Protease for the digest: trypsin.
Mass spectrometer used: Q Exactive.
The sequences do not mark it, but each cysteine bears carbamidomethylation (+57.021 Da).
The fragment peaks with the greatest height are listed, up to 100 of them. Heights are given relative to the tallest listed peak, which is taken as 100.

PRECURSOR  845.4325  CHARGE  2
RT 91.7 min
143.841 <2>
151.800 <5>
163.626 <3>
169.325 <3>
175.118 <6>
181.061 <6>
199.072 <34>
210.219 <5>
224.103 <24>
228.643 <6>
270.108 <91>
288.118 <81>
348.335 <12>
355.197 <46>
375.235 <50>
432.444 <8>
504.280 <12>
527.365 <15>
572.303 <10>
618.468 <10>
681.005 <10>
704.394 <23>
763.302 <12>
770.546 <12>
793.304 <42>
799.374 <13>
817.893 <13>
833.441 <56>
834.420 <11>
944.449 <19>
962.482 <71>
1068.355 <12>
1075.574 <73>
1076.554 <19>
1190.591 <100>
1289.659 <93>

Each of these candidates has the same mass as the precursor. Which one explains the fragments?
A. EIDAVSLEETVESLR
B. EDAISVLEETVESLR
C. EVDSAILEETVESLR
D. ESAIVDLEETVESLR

D = ESAIVDLEETVESLR. Series b and y, matched ions: 7 for A, 7 for B, 7 for C and 10 for D.

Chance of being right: 0.99
Identified fragments:
| m/z | ion |
|---|---|
| 175.118 | y1 |
| 199.072 | b2-H2O |
| 270.108 | b3-H2O |
| 288.118 | b3 |
| 375.235 | y3 |
| 504.280 | y4 |
| 704.394 | y6 |
| 833.441 | y7 |
| 962.482 | y8 |
| 1075.574 | y9 |
| 1190.591 | y10 |
| 1289.659 | y11 |